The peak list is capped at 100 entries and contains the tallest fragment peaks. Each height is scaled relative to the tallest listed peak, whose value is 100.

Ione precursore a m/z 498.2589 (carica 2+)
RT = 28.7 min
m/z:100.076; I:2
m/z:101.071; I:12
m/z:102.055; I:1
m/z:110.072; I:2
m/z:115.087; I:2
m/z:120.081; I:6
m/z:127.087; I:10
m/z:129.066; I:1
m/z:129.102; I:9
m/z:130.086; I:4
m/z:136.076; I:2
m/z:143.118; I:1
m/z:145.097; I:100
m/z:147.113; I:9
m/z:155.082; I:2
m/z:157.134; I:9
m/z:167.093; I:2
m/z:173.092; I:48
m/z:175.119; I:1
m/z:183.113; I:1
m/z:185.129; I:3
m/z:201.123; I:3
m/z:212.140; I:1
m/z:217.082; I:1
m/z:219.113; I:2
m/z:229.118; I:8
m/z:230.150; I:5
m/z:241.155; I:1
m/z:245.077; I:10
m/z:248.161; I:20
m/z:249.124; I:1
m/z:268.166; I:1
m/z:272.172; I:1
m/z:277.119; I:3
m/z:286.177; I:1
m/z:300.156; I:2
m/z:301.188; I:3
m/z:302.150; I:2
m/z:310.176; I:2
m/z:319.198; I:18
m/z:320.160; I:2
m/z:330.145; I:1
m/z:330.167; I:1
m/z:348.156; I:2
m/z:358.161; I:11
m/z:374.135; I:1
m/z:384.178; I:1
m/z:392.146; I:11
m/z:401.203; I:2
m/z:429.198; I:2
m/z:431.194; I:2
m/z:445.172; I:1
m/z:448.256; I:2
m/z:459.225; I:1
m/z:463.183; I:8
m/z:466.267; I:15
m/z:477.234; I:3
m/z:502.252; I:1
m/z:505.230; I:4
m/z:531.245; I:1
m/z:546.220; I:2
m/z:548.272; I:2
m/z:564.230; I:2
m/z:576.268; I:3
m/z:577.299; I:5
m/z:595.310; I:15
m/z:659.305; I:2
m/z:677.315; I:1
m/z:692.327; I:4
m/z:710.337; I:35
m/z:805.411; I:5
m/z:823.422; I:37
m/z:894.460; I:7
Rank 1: TALDEFATK, probability 0.99
Formula: C44H70N10O16 | Calculated mass: 994.4971 Da | Precursor error: +6.1 ppm | Bonds covered: 8 of 8 | From protein: Spectrin alpha chain, non-erythrocytic 1 (SPTAN1, Q13813) | Location: 524-532 | Protein's organism: Homo sapiens | Residues the ladder does not order: none
Ions assigned: y1 +K at 147.113, y2 +T at 248.161, y3 +A at 319.198, y4 +F at 466.267, y5 +E at 595.310, y6 +D at 710.337, y7 +L at 823.422, y8 +A at 894.460, b2 +TA at 173.092, b3 +L at 286.177, b4 +D at 401.203, b6 +EF at 677.315, y1-H2O at 129.102, y1-NH3 at 130.086, y2-H2O at 230.150, y3-H2O at 301.188, y4-H2O at 448.256, y5-H2O at 577.299, y6-H2O at 692.327, y7-H2O at 805.411, b2-H2O at 155.082, b3-H2O at 268.166, b6-H2O at 659.305, a2 at 145.097, int(AL-CO) at 157.134, int(AL) at 185.129, int(LD-CO) at 201.123, int(DE-CO) at 217.082, int(FA) at 219.113, int(LD) at 229.118, int(DE) at 245.077, int(EF-CO) at 249.124, int(EF) at 277.119, int(ALD) at 300.156, int(FAT-H2O) at 302.150, int(FAT) at 320.160, int(EFA-H2O) at 330.145, int(EFA) at 348.156, int(LDE) at 358.161, int(DEF-H2O) at 374.135, int(DEF) at 392.146, int(ALDE) at 429.198, int(DEFA) at 463.183, int(LDEF) at 505.230, Imm-E at 102.055, Imm-F at 120.081

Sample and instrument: Organism(s): Homo sapiens. Sample details: clinical group: histologically normal; time: adult; material: lung; extract: basic reversed-phase peptide fractionation; method: basic reversed-phase fractionation, LTQ Orbitrap Velos; fraction: 19. The spectra were recorded with HCD fragmentation.